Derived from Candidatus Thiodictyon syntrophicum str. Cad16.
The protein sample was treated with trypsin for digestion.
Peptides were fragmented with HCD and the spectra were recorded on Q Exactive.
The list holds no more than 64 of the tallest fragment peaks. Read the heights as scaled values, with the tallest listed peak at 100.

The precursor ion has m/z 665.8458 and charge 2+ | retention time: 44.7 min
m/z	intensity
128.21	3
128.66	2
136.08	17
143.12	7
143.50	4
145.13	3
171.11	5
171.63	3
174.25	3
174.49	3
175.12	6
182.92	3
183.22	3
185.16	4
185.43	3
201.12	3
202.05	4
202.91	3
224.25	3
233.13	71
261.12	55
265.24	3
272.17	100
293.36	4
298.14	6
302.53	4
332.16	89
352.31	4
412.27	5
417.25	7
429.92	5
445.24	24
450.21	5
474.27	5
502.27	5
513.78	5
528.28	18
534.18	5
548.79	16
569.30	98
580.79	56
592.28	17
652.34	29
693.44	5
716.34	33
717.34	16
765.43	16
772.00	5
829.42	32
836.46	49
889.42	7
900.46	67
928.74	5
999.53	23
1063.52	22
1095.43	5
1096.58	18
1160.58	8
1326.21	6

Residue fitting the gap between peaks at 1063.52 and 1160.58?
For a gap of 97.06, the match is proline (P), with residue mass 97.05.

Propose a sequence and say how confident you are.
VAPYALM[Oxidation]PAEPR
Certainty: very strong, 99%

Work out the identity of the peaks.
y1 +R 175.12 | y2 +P 272.17 | y5 +PAE 569.30 | y6 +M[Oxidation] 716.34 | y7 +L 829.42 | y8 +A 900.46 | y9 +Y 1063.52 | y10 +P 1160.58 | y10^2+ 580.79 | b2 +VA 171.11 | b5 +PYA 502.27 | y6-CH4SO 652.34 | y7-CH4SO 765.43 | y8-CH4SO 836.46 | y9-CH4SO 999.53 | y10-CH4SO 1096.58 | y10-CH4SO^2+ 548.79 | a2 143.12 | a5 474.27 | internal PY-CO 233.13 | internal PY 261.12 | internal PAE 298.14 | internal APY 332.16 | internal PYAL 445.24 | internal PYALM[Oxidation] 592.28 | Y immonium 136.08

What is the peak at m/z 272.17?
The peak at m/z 272.17 is the ion y2, which here means the last 2 residues (PR), charge 1+.